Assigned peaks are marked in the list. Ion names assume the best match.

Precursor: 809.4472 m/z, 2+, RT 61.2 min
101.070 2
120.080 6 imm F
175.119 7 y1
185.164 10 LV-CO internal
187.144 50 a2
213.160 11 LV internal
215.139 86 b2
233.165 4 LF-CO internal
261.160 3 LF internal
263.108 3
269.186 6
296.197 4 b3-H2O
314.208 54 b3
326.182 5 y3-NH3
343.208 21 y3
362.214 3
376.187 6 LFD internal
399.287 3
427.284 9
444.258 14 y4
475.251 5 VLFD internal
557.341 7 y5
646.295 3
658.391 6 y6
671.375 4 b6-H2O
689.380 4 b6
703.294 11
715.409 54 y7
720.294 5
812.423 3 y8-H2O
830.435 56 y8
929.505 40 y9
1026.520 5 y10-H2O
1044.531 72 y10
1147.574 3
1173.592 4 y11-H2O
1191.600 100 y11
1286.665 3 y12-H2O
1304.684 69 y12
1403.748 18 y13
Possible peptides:
* TLVLFDVDGTLTPAR 0.99
Modified residues: none | Formula: C73H120N18O23 | Mass error: +1.5 ppm | Intensity explained: 94% | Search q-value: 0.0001 | Order taken from the database: T1-L2, P13-A14

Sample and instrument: Cleaved with trypsin.